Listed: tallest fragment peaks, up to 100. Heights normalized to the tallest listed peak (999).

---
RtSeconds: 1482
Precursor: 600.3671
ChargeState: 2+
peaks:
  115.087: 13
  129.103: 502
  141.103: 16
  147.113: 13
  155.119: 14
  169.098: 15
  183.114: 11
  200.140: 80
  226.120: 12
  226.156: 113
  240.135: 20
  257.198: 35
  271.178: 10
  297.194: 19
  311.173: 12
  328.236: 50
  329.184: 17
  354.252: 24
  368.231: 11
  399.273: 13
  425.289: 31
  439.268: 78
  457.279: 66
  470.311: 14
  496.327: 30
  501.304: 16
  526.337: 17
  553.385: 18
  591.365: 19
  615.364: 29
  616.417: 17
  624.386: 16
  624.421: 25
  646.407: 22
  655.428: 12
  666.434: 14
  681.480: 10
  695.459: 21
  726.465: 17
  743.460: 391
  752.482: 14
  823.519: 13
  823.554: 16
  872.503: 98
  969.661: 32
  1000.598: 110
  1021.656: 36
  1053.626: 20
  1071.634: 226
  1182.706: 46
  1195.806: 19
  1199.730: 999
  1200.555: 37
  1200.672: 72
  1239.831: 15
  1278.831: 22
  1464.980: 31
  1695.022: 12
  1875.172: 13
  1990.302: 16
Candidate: KAKEPPFVRK [high, 99%]
Mods: none | Chemical formula: C56H94N16O13 | Monoisotopic mass: 1198.7186 Da | Error: +0.8 ppm | Order not fixed by the main ion series: P6-R9
Marked peaks:
m/z 147.113: y1
m/z 646.407: y5
m/z 743.460: y6
m/z 872.503: y7
m/z 1000.598: y8
m/z 1071.634: y9
m/z 200.140: b2
m/z 328.236: b3
m/z 457.279: b4
m/z 1053.626: b9
m/z 129.103: y1-H2O
m/z 183.114: b2-NH3
m/z 439.268: b4-H2O
m/z 591.365: p-H2O²⁺
m/z 1199.730: p
m/z 311.173: internal AKE-H2O
m/z 329.184: internal AKE

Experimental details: The sample is from Homo sapiens. Immunopeptidomics of the human ECN90 beta-cell line, resting or exposed to interferon-alpha, to see how the cytokine changes the HLA class I peptide repertoire. Only interferon-alpha-treated runs are present in this subset, with biological replicates split into odd and even HPLC fractions. Sample conditions: strain: ECN90 beta-cell line; material: pancreatic beta cells; treatment: interferon-alpha; fraction: even HPLC fractions pool. Keep in mind that nobody digested this sample with a protease before measuring it. Spectrometer: Q Exactive HF.